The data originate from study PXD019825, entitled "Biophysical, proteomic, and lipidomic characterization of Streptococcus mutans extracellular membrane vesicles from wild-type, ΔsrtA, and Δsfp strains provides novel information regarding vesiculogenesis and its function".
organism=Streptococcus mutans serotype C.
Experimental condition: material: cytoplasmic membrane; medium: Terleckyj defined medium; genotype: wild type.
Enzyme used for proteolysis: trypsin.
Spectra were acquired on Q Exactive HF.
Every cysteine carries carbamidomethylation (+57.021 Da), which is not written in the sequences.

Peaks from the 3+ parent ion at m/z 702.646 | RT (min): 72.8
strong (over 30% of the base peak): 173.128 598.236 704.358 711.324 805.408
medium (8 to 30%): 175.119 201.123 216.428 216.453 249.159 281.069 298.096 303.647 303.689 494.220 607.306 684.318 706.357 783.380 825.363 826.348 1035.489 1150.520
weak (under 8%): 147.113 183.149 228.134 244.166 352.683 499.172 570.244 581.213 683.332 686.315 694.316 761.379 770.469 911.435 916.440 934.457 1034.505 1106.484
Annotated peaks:
y6	704.358
y7	805.408
b6	598.236
b7	711.324
y4	494.220
b2	298.096
y9	1035.489
b8	825.363
y5	607.306
y10	1150.520
y1	175.119
y8	934.457
y6(2+)	352.683
y8-H2O	916.440
a6	570.244
internal-IN	228.134
b5	499.172
a7	683.332
Likeliest peptide: CHGSGVINMDTQ[+0.9840]TPLGMMR
Confidence: 0.95
PTMs: deamidation on Q12 | Formula: C84H140N26O29S4 | Calculated monoisotopic mass: 2104.9162 Da | Share of listed intensity explained: 57% | Backbone bonds with an ion: 13 of 18 | Precursor neutral mass: 2104.916 Da | Residues the ladder does not order: C1-H2, G3-G5, G16-M18